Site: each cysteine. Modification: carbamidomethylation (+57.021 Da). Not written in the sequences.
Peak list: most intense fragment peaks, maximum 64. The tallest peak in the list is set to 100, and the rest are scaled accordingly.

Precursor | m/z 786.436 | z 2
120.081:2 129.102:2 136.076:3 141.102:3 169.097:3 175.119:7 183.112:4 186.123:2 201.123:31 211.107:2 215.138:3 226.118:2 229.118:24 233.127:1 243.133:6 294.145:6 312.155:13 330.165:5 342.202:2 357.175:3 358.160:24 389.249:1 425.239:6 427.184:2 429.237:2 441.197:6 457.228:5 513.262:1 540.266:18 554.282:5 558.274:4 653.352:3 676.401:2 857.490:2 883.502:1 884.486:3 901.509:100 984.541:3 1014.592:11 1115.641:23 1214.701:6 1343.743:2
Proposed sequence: DIEVTIPQSTVTLR - 0.99
Calculated mass: 1570.8566 Da
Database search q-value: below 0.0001
Peaks accounted for: y1 (175.12) | a2 (201.12) | b2-H2O (211.11) | int TI (215.14) | int PQ (226.12) | b2 (229.12) | int IE (243.13) | a3 (330.17) | int IEV (342.20) | b3 (358.16) | y3 (389.25) | b4 (457.23) | int PQSTV (513.26) | b5-H2O (540.27) | b5 (558.27) | b6-H2O (653.35) | y6 (676.40) | y8-H2O (883.50) | y8-NH3 (884.49) | y8 (901.51) | y9 (1014.59) | y10 (1115.64) | y11 (1214.70) | y12 (1343.74)

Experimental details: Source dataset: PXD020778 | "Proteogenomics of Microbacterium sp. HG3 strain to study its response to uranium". The sample derives from Microbacterium sp. Recorded for this sample: strain: HG3. Proteolysis: trypsin. The experiment used Q Exactive HF as its mass spectrometer.